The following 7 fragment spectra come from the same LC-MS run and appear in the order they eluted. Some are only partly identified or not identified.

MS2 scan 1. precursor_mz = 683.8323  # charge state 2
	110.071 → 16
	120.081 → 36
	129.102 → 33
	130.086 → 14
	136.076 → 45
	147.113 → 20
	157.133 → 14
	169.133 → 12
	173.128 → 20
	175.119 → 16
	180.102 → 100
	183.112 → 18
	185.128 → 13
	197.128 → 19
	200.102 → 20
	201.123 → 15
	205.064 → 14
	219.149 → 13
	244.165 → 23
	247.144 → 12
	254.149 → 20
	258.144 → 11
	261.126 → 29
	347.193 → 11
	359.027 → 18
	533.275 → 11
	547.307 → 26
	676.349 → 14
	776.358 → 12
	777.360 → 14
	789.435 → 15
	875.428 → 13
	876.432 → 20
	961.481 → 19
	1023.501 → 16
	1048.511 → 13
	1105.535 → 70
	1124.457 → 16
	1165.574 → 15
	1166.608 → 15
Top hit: LM[+15.9949]GSGDLESLAEK as its M+1 isotope - 0.99
Fragment assignments: 129.102 [y1-18], 130.086 [y1-17], 147.113 [y1], 197.128 [b2-64], 254.149 [b3-64], 258.144 [y2-18], 261.126 [b2], 347.193 [y3], 547.307 [y5], 676.349 [y6], 789.435 [y7], 961.481 [y9], 1048.511 [y10], 1105.535 [y11]

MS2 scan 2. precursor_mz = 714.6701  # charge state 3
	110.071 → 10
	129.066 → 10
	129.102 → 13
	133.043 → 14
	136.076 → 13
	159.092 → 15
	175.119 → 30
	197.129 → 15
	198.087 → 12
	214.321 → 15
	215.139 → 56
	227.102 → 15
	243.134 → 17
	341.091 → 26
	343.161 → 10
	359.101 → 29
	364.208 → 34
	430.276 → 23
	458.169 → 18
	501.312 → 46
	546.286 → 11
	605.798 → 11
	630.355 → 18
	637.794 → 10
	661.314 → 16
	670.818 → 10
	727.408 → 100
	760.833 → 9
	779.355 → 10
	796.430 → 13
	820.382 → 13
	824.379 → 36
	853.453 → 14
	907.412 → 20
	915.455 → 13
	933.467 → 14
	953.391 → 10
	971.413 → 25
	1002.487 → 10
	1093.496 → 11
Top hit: not identified

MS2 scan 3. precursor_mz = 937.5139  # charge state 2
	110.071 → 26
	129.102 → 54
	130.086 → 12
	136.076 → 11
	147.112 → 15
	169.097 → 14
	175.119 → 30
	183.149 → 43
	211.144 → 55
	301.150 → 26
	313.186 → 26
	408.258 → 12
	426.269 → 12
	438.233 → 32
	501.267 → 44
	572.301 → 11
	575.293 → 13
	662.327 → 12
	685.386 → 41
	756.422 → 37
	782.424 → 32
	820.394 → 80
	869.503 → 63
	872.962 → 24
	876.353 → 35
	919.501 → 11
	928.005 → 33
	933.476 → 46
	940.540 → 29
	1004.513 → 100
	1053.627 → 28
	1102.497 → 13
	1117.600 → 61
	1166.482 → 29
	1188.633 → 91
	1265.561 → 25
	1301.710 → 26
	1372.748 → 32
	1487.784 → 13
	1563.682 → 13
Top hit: KTGVDALAIAIGTSHGAYK as its M+1 isotope - 0.99
Fragment assignments: 110.071 [Imm-H], 129.102 [y1-18], 130.086 [y1-17], 136.076 [Imm-Y], 147.112 [y1], 438.233 [y4], 501.267 [b5], 572.301 [b6], 575.293 [y5], 662.327 [y6], 685.386 [b7], 756.422 [b8], 782.424 [b17(2+)], 820.394 [y8], 869.503 [b9], 872.962 [y18(2+)], 928.005 [precursor-18(2+)], 933.476 [y9], 940.540 [b10], 1004.513 [y10], 1053.627 [b11], 1117.600 [y11], 1188.633 [y12], 1301.710 [y13], 1372.748 [y14], 1487.784 [y15]

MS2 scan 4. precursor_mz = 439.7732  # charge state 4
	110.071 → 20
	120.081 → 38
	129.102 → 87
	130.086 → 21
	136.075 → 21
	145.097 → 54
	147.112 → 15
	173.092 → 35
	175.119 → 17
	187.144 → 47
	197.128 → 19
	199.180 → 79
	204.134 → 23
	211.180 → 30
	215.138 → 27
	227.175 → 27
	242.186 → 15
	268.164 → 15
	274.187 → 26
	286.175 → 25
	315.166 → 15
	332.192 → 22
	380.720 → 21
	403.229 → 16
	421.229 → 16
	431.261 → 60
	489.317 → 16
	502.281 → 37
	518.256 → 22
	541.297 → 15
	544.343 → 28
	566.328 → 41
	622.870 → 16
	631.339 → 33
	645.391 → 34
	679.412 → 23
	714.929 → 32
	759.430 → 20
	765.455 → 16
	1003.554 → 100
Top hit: no peptide assigned

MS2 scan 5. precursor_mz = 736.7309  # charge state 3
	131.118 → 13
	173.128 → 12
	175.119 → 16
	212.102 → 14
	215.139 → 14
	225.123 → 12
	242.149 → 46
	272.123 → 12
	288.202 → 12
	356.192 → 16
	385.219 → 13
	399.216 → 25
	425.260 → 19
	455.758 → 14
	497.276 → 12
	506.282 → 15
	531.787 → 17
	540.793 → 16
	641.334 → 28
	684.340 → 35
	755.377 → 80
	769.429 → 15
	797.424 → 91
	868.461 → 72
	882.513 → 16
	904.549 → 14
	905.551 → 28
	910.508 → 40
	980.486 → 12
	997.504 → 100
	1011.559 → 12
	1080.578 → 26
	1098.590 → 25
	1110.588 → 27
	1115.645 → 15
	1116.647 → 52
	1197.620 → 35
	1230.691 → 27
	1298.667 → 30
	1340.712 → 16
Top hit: unidentified

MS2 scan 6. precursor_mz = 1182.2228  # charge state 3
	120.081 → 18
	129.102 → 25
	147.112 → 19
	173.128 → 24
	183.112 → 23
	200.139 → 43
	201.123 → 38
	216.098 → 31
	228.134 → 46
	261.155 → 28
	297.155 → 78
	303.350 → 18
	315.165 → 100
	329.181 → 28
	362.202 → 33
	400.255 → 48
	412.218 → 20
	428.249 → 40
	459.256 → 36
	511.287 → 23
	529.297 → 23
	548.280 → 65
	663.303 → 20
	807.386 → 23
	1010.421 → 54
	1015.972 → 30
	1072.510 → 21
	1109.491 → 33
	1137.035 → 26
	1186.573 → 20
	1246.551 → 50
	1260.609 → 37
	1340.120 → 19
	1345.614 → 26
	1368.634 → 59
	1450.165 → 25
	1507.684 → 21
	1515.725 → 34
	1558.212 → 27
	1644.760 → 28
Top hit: VSNLTDYGC[+57.0215]FVEIEDGVEGLVHVSEMDWTNK as its M+2 isotope - 0.85 / VSN[+0.9840]LTDYGC[+57.0215]FVEIEDGVEGLVHVSEMDWTNK as its M+1 isotope - 0.05
A deamidated peptide is hard to tell from a heavier isotope of the unmodified one.
Fragment assignments under the best match: 120.081 [Imm-F], 129.102 [y1-18], 147.112 [y1], 261.155 [y2], 297.155 [int SNL-18], 315.165 [int SNL], 329.181 [int NLT], 362.202 [y3], 548.280 [y4], 663.303 [y5], 1010.421 [b9], 1109.491 [y9], 1246.551 [y10], 1345.614 [y11], 1515.725 [y13], 1644.760 [y14]

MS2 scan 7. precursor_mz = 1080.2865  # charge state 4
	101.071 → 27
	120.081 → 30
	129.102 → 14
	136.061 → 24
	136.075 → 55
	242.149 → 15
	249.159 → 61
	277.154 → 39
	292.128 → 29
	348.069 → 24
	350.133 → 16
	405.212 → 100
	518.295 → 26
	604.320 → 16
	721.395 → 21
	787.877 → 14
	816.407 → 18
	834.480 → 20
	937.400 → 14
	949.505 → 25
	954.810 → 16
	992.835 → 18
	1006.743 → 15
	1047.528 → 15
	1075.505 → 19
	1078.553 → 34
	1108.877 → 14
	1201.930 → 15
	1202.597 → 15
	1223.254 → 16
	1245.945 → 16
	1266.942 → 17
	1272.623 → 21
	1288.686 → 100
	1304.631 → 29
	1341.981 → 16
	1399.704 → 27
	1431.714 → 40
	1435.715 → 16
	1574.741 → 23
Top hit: IYELMNAVDEYIPEPVRETDKDFLM[+15.9949]PIEDIFTIQGR as its M+2 isotope - 0.55 / other - 0.45
Fragment assignments: 101.071 [Imm-Q], 120.081 [Imm-F], 136.075 [Imm-Y], 242.149 [int IQ], 249.159 [a2], 277.154 [b2], 721.395 [y6], 834.480 [y7], 949.505 [y8], 954.810 [y24(3+)], 1078.553 [y9], 1288.686 [y11], 1431.714 [y24(2+)], 1435.715 [y12]

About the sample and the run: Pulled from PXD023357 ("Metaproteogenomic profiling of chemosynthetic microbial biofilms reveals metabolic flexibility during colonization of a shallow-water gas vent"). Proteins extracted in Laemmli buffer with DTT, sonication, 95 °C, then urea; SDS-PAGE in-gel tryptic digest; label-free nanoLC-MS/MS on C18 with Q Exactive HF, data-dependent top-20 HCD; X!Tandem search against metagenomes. Experimental condition: organism: microbial mat metagenome (Epsilon- and Gammaproteobacteria); material: filamentous microbial biofilm; setting: shallow-water marine gas vent, about 3 m depth; extract: total protein, Laemmli buffer and urea, in-gel trypsin digest; method: label-free nanoLC-MS/MS, C18, Q Exactive HF, data-dependent acquisition. The peptides come from proteins digested with trypsin.